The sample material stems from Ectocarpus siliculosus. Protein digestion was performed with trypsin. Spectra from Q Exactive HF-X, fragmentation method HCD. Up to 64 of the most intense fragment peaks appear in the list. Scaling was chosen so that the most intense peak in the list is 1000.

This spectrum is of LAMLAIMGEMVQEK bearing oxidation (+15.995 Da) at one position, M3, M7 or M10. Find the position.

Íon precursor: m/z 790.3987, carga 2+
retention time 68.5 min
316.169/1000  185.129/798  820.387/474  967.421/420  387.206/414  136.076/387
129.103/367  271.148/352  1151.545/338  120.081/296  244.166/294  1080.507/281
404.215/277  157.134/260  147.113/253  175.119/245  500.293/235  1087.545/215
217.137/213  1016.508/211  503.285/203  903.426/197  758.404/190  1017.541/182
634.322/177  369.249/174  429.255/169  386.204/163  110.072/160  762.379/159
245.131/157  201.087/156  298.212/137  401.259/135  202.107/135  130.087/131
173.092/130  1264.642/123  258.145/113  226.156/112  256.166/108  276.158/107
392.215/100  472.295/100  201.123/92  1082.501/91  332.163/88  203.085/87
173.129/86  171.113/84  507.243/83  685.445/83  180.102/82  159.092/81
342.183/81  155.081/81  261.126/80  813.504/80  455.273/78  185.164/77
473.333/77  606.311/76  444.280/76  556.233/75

A modification at M7 accounts for y5 at 634.322 and y7 at 820.387, whereas one at M10 does not. b3 at 316.169, y8 at 967.421 and y10 at 1151.545: consistent with M7, not with M3. Position of the modification: M7. Written out: LAMLAIM[+15.9949]GEMVQEK.

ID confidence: 0.99
Ions assigned:
y1-H2O: 129.103
y1-NH3: 130.087
y1: 147.113
a2: 157.134
b2: 185.129
internal AM: 203.085
internal ML-CO: 217.137
internal ML: 245.131
y2-H2O: 258.145
internal IM[+15.9949]: 261.126
y2: 276.158
internal LAI: 298.212
b3: 316.169
internal AIM[+15.9949]: 332.163
y3-H2O: 386.204
internal AMLA: 387.206
a4: 401.259
y3: 404.215
b4: 429.255
a5: 472.295
b5: 500.293
y4: 503.285
y5: 634.322
precursor-CH4SO^2: 758.404
y7: 820.387
y8-CH4SO: 903.426
y8: 967.421
y9-CH4SO: 1016.508
y9: 1080.507
y10-CH4SO: 1087.545
y10: 1151.545
y11: 1264.642